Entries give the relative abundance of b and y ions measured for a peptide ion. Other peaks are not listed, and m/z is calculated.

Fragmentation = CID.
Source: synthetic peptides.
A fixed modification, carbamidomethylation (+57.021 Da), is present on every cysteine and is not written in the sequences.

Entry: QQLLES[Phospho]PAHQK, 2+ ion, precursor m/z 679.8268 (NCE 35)
257.124 130 b2
275.171 120 y2
290.664 40 y5++
370.208 110 b3
374.163 60 y6++
412.230 190 y3
483.293 999 b4
495.226 210 y8++
542.745 40 b9++
551.768 539 y9++
580.320 669 y5
606.774 200 b10++
612.335 370 b5
615.798 799 y10++
747.319 559 y6
779.333 80 b6
876.361 230 y7
989.445 200 y8
1084.482 80 b9
1102.529 50 y9
1212.541 30 b10

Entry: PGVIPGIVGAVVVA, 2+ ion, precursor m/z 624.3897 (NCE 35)
189.123 48 y2
254.150 143 b3
288.192 48 y3
367.234 619 b4
387.260 95 y4
515.319 428 y6
521.308 95 b6
614.387 428 y7
634.392 381 b7
733.461 714 b8
861.519 190 b10
881.545 999 y10
960.588 381 b11
994.630 95 y11
1059.656 571 b12

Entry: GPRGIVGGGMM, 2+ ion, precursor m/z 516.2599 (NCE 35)
150.058 71 y1
281.099 163 y2
311.183 51 b3
338.120 51 y3
347.703 10 b8++
368.204 10 b4
376.214 143 b9++
395.142 153 y4
441.734 999 b10++
452.163 408 y5
481.288 296 b5
487.749 662 y10++
551.232 214 y6
580.357 662 b6
637.378 133 b7
664.316 10 y7
694.399 173 b8
721.337 41 y8
751.421 408 b9
882.461 489 b10

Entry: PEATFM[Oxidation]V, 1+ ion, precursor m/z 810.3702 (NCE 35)
227.103 20 b2
265.122 130 y2
298.140 250 b3
399.187 140 b4
412.190 230 y3
513.238 100 y4
546.256 480 b5
584.275 170 y5
693.291 999 b6
713.317 20 y6

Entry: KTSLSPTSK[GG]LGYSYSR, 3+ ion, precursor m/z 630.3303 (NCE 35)
230.150 20 b2
262.151 20 y2
423.211 30 y7++
425.214 90 y3
430.266 100 b4
512.246 240 y4
517.298 250 b5
522.788 110 b9++
544.280 120 y8++
579.330 310 b10++
587.796 60 y9++
607.841 90 b11++
614.351 30 b6
638.320 10 y10++
675.310 250 y5
686.846 200 y11++
689.372 110 b12++
715.398 120 b7
730.362 130 y12++
732.331 999 y6
732.888 320 b13++
786.904 30 y13++
802.430 90 b8
814.420 50 b14++
830.420 120 y14++
845.415 310 y7
857.936 30 b15++
880.944 320 y15++
1044.568 30 b9

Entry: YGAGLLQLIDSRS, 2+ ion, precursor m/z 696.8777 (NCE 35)
221.092 30 b2
262.151 70 y2
292.129 30 b3
349.151 599 b4
462.235 210 b5
464.210 569 y4
466.264 20 y8++
551.317 20 y10++
575.319 220 b6
577.294 490 y5
586.835 60 y11++
615.346 50 y12++
644.356 509 b12++
690.378 200 y6
703.377 50 b7
816.461 260 b8
818.437 829 y7
929.545 300 b9
931.521 999 y8
1044.572 500 b10
1101.626 180 y10
1131.604 20 b11
1172.663 30 y11
1229.685 20 y12

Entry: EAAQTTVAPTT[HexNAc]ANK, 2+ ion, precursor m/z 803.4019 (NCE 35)
261.156 40 y2
272.124 40 b3
332.193 80 y3
400.183 120 b4
501.230 310 b5
602.278 380 b6
603.814 20 y10++
636.320 20 y4
667.844 50 y11++
703.362 999 y12++
737.368 60 y5
738.881 60 y13++
772.384 949 b8
834.420 160 y6
905.457 210 y7
970.484 70 b10
1004.526 250 y8
1105.573 30 y9
1206.621 160 y10
1405.717 190 y12

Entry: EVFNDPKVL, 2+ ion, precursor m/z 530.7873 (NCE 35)
229.118 130 b2
231.170 160 y2
286.176 10 y5++
359.265 70 y3
376.187 50 b3
415.706 40 b7++
416.732 380 y7++
456.318 999 y4
465.240 280 b8++
466.266 120 y8++
490.230 150 b4
571.345 270 y5
605.257 270 b5
685.388 250 y6
702.309 30 b6
830.404 100 b7
832.456 400 y7
929.473 150 b8
931.525 250 y8

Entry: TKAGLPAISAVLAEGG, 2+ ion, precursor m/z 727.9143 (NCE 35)
230.150 40 b2
262.103 60 y3
301.187 20 b3
333.140 120 y4
358.208 20 b4
446.225 230 y5
455.771 10 b10++
471.293 839 b5
505.306 40 b11++
545.293 130 y6
561.848 60 b12++
568.345 60 b6
597.366 150 b13++
616.330 70 y7
639.382 220 b7
661.888 579 b14++
677.390 10 y15++
690.398 470 b15++
703.362 490 y8
752.466 949 b8
816.446 100 y9
839.499 200 b9
887.483 20 y10
910.536 240 b10
984.536 999 y11
1009.604 709 b11
1097.620 50 y12
1122.688 709 b12
1154.642 30 y13
1193.725 539 b13
1225.679 150 y14

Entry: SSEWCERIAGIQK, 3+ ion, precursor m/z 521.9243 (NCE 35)
175.071 50 b2
258.661 20 y5++
304.114 20 b3
393.253 20 y7++
445.277 70 y4
457.775 80 y8++
468.187 40 b7++
490.193 40 b4
516.314 639 y5
537.790 110 y9++
560.248 40 b9++
629.398 20 y6
630.830 619 y10++
645.301 10 b11++
695.351 999 y11++
709.330 30 b12++
738.867 90 y12++

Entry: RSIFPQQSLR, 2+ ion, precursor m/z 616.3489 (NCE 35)
175.119 140 y1
244.140 110 b2
288.203 80 y2
301.176 70 b5++
316.180 20 y5++
357.224 130 b3
364.706 70 y6++
375.235 140 y3
429.235 40 b7++
438.240 60 y7++
472.751 110 b8++
494.782 70 y8++
503.294 200 y4
504.293 899 b4
529.293 40 b9++
538.298 40 y9++
601.346 599 b5
631.352 60 y5
728.405 649 y6
729.404 450 b6
857.463 380 b7
875.473 430 y7
944.495 280 b8
988.557 430 y8
1057.579 809 b9
1075.589 999 y9

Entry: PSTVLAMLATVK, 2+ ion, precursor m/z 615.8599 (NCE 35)
185.092 30 b2
246.181 30 y2
286.140 60 b3
331.699 10 y6++
347.229 220 y3
367.217 170 y7++
385.208 190 b4
418.266 230 y4
423.760 40 y8++
473.294 30 y9++
498.292 260 b5
523.818 50 y10++
531.350 220 y5
567.334 70 y11++
569.329 240 b6
662.391 420 y6
700.370 130 b7
733.428 979 y7
813.454 140 b8
846.512 999 y8
884.491 170 b9
945.580 250 y9
985.539 30 b10
1046.628 280 y10
1084.607 50 b11
1133.660 110 y11

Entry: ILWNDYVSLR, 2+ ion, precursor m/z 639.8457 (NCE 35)
227.175 169 b2
288.203 52 y2
375.235 428 y3
376.701 52 y6++
413.255 156 b3
433.722 13 y7++
474.303 208 y4
526.762 869 y8++
527.298 311 b4
583.304 298 y9++
752.394 221 y6
805.388 143 b6
866.437 428 y7
904.456 260 b7
991.488 26 b8
1052.516 999 y8
1104.572 39 b9
1165.600 52 y9

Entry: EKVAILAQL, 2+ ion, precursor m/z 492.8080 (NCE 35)
214.629 20 b4++
258.145 20 b2
260.160 170 y2
327.713 30 b6++
331.198 390 y3
357.213 50 b3
363.231 50 b7++
427.261 999 b8++
428.250 120 b4
444.282 689 y4
541.334 280 b5
557.366 70 y5
628.403 30 y6
654.419 270 b6
725.456 140 b7
727.471 70 y7
853.514 559 b8